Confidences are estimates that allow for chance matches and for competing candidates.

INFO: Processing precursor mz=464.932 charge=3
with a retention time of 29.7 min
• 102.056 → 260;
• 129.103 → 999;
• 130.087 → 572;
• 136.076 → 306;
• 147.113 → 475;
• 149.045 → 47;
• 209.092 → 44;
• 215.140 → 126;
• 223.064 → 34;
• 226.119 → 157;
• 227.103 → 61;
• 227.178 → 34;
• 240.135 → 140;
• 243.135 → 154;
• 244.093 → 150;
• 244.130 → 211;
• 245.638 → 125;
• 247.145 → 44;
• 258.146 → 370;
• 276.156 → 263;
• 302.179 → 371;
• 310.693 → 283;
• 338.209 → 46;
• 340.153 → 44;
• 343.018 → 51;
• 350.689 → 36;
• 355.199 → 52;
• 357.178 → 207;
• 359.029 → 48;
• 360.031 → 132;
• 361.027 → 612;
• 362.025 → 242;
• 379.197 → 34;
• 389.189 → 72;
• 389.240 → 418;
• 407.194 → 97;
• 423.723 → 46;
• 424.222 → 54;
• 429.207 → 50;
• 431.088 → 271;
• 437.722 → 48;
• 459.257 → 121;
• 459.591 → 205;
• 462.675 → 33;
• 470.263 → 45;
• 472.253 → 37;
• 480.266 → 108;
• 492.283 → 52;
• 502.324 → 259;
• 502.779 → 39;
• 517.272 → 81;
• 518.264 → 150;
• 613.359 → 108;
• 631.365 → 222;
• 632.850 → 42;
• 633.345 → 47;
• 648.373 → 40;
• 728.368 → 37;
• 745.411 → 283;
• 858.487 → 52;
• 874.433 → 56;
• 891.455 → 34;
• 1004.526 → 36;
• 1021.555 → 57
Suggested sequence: KDKYINELLEK 99%
Chemical formula: C63H105N15O20; Explained intensity: 66%; Backbone bonds with an ion: 10 of 10; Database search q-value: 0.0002; Protein match: PH domain-containing protein DDB_G0275795 (DDB_G0275795, Q1ZXL0); Measured neutral mass: 1391.774 Da; Order taken from the database: none
Annotation: y1 147.113; y2 276.156; y3 389.240; y4 502.324; y5 631.365; y6 745.411; y7 858.487; y8 1021.555; y10++ 632.850; b2 244.130; b5 648.373; b7 891.455; b8++ 502.779; y1-H2O 129.103; y1-NH3 130.087; y2-H2O 258.146; y5-H2O 613.359; b2-H2O 226.119; b2-NH3 227.103; b3-NH3 355.199; b4-H2O 517.272; b4-NH3 518.264; b7-NH3 874.433; b7-NH3++ 437.722; precursor-NH3+++ 459.257; int EL-CO 215.140; int LL 227.178; int EL 243.135; int NE 244.093; int INE 357.178; int DKY 407.194; int INEL 470.263; immonium E 102.056; immonium Y 136.076

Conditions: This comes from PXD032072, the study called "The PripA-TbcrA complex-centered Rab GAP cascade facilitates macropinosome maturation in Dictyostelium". Sample: Dictyostelium discoideum. Digested with trypsin. Fragmentation: HCD; instrument: Q Exactive.